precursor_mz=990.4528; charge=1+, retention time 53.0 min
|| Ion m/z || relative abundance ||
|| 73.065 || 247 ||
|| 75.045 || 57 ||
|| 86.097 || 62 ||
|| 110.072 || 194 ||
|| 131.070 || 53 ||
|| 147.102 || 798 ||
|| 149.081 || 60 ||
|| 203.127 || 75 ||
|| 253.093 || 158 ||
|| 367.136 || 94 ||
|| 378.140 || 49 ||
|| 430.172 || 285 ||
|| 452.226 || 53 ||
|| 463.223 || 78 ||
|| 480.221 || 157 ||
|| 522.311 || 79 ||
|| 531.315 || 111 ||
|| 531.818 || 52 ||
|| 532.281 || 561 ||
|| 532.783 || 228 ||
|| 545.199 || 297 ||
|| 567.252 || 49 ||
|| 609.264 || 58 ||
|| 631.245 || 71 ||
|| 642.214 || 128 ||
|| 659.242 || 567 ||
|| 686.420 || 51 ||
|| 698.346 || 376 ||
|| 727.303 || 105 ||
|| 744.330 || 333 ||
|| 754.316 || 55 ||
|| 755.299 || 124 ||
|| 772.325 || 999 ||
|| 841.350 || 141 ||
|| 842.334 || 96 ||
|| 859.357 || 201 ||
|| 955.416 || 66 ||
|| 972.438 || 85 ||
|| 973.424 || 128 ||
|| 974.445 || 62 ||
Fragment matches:
m/z 698.346: y6+
m/z 430.172: b3+
m/z 545.199: b4+
m/z 659.242: b5+
m/z 772.325: b6+
m/z 859.357: b7+
m/z 642.214: b5-NH3+
m/z 754.316: b6-H2O+
m/z 755.299: b6-NH3+
m/z 841.350: b7-H2O+
m/z 842.334: b7-NH3+
m/z 631.245: a5+
m/z 744.330: a6+
m/z 972.438: precursor-H2O+
m/z 973.424: precursor-NH3+
m/z 253.093: HD internal
m/z 367.136: HDN internal
m/z 480.221: HDNI internal
m/z 86.097: imm(L/I)
m/z 110.072: imm(H)
Ranking:
  YEHDNISL, 0.99
Modifications: none
Formula: C43H63N11O16
Calculated mass: 989.4454 Da
Explained intensity: 61%
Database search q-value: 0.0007
Organism: Homo sapiens
Order not shown by the fragments: Y1-E2

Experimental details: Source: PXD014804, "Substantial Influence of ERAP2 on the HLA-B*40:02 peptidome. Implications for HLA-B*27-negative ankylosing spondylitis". The sample derives from Homo sapiens. Recorded for this sample: strain: HMy2.C1R transfected with HLA-B*40:02; material: B lymphoblastoid cells; extract: HLA class I-bound peptides (W6/32 immunoaffinity, acid elution). Proteolytic digestion was not part of the sample preparation. Fragmentation by HCD; spectra measured on Q Exactive.